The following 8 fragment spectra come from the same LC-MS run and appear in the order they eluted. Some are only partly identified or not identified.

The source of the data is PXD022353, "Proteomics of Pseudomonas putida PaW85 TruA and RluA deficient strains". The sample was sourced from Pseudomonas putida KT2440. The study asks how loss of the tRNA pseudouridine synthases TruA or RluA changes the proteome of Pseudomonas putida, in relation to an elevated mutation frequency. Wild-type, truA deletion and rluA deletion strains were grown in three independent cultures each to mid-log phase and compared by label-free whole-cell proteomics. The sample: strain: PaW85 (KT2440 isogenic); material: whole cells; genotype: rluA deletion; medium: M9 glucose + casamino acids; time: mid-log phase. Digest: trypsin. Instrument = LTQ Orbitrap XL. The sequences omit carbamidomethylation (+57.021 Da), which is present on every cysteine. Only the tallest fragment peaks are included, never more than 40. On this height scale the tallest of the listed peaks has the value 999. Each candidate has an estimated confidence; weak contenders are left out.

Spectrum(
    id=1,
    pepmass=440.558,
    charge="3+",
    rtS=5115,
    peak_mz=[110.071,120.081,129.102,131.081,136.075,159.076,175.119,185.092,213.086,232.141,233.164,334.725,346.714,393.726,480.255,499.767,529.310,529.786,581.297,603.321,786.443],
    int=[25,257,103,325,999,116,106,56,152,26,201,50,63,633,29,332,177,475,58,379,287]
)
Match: SAYPDPSKLEGR - 90%
PTMs: none
Bonds covered: 5 of 11
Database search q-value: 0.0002
From protein: Methionine--tRNA ligase (metG, Q88NV7)
Neutral mass: 1318.652 Da
Residues whose order the peaks leave open: S1-A2, P4-D5, P6-E10
Peaks accounted for: a2 at 131.08 | imm. Y at 136.08 | b2 at 159.08 | y1 at 175.12 | internal-PS at 185.09 | internal-PD at 213.09 | y2 at 232.14 | y7 2+ at 393.73 | y9 2+ at 499.77 | y10 2+ at 581.30 | y7 at 786.44

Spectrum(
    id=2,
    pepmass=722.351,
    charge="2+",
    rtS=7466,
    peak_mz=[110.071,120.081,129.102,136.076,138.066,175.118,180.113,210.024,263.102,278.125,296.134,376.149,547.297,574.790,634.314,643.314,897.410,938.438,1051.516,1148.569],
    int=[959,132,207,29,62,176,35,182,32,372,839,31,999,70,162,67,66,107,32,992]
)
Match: SAHPLFEDPQFR - 99%
PTMs: none
Bonds covered: 6 of 11
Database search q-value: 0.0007
From protein: Quality control serine endoprotease DegS (degS, Q88NB1)
Neutral mass: 1442.687 Da
Residues whose order the peaks leave open: S1-A2, F6-D8, P9-F11
Peaks accounted for: imm. H at 110.07 | imm. F at 120.08 | y1 at 175.12 | b3-H2O at 278.13 | b3 at 296.13 | y4 at 547.30 | y9 2+ at 574.79 | y10-H2O 2+ at 634.31 | y10 2+ at 643.31 | b8 at 897.41 | y7 at 938.44 | y8 at 1051.52 | y9 at 1148.57

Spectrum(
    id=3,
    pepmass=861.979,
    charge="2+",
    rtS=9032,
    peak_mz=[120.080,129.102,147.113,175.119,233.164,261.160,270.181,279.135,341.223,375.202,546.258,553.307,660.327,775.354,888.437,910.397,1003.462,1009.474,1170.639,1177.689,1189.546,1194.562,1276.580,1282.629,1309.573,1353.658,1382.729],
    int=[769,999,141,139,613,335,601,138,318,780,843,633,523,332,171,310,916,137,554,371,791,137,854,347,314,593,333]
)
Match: AIRPDLILAVDQEGGR - 75%; else AIRPDLLLAVDQEGGR - 10%
Neutral mass: 1721.943 Da
Peaks accounted for, assuming the first: y1 at 175.12 | b3 at 341.22 | y5 at 546.26 | b5 at 553.31 | y11 at 1170.64 | b11 at 1177.69 | y13 at 1382.73

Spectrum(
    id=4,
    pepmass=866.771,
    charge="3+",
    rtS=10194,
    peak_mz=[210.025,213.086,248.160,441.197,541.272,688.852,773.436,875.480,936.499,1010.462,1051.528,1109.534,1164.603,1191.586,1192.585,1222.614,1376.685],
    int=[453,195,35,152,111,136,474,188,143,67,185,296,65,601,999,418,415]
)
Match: VSGQSTQHQGVLPDIDYPSIIDTK - 90%
PTMs: none
Bonds covered: 8 of 23
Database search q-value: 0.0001
From protein: Tail-specific protease prc (prc, Q88M55)
Neutral mass: 2597.291 Da
Residues whose order the peaks leave open: V1-G10, P13-D14, P18-D22, T23-K24
Peaks accounted for: internal-PD at 213.09 | y2 at 248.16 | internal-PDID at 441.20 | y12 2+ at 688.85 | y7 at 773.44 | y8 at 936.50 | b10 at 1010.46 | y9 at 1051.53 | b11 at 1109.53 | y10 at 1164.60 | b12 at 1222.61 | y12 at 1376.69

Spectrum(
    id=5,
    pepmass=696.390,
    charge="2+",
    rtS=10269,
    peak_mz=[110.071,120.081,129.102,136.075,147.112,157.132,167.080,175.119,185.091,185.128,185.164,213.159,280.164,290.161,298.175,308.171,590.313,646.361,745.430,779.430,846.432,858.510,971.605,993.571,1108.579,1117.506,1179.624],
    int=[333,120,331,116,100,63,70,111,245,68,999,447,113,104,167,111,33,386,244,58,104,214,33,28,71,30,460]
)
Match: VIADTIEDFIKK - 90%
PTMs: none
Bonds covered: 5 of 11
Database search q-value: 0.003
From protein: Hemerythrin-like domain-containing protein (PP_0536, Q88QF8)
Neutral mass: 1390.765 Da
Residues whose order the peaks leave open: V1-I2, T5-I6, E7-K11
Peaks accounted for: imm. F at 120.08 | y1-H2O at 129.10 | y1 at 147.11 | internal-IA-CO at 157.13 | internal-IA at 185.13 | a2 at 185.16 | b2 at 213.16 | y10 2+ at 590.31 | y6 at 779.43 | y8 at 993.57 | y9 at 1108.58 | y10 at 1179.62

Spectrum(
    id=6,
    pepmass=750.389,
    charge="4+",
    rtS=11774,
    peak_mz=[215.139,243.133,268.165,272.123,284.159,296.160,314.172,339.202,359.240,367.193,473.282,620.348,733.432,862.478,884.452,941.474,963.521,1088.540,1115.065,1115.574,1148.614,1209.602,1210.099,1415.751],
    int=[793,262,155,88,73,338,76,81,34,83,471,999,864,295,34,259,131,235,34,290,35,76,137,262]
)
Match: ELAAEAGKPTWDWKPAVANTELFNAIR - 90%
PTMs: none
Bonds covered: 11 of 26
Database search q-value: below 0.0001
From protein: Polyribonucleotide nucleotidyltransferase (pnp, Q88DW0)
Neutral mass: 2997.527 Da
Residues whose order the peaks leave open: E1-L2, A4-K8, P9-K14, P15-V17, A18-N19, A25-R27
Peaks accounted for: a2 at 215.14 | b2 at 243.13 | internal-PAV at 268.17 | internal-AAE at 272.12 | b3-H2O at 296.16 | b3 at 314.17 | internal-PAVA at 339.20 | y3 at 359.24 | b4-H2O at 367.19 | y4 at 473.28 | y5 at 620.35 | y6 at 733.43 | y7 at 862.48 | y8 at 963.52 | y19 2+ at 1115.07 | y10 at 1148.61 | y13 at 1415.75

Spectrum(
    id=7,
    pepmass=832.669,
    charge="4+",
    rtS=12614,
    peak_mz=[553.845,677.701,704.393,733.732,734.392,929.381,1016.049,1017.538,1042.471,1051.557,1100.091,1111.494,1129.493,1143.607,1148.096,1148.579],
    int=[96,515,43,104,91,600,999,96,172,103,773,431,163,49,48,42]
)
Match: VPGETNTDDLSPAPDAWSRPDIPLHALAMLK - 60%; else another sequence or form - 40%
Neutral mass: 3326.647 Da
Peaks accounted for: y10 2+ at 553.85 | y18 3+ at 677.70 | y20 3+ at 733.73 | b9 at 929.38 | y18 2+ at 1016.05 | b10 at 1042.47 | y19 2+ at 1051.56 | y20 2+ at 1100.09 | b21 2+ at 1111.49 | b11 at 1129.49 | y21 2+ at 1143.61

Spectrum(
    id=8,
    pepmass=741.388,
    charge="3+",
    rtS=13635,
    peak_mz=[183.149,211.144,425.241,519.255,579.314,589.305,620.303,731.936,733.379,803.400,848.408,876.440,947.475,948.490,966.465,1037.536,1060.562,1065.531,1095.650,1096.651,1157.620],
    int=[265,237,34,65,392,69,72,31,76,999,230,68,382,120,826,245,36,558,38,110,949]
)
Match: RFGVEVDYVPLVDLTGWEK - 99%
PTMs: none
Bonds covered: 10 of 18
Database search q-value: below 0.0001
From protein: O-succinylhomoserine sulfhydrylase (metZ, Q88LD4)
Neutral mass: 2221.142 Da
Residues whose order the peaks leave open: R1-E5, V6-D7, G16-K19
Peaks accounted for: internal-PL-CO at 183.15 | internal-PL at 211.14 | y4 at 519.26 | y10 2+ at 579.31 | b5 at 589.31 | y5 at 620.30 | y6 at 733.38 | b7 at 803.40 | y7 at 848.41 | y8 at 947.48 | b8 at 966.47 | a9 at 1037.54 | y9 at 1060.56 | b9 at 1065.53 | y10 at 1157.62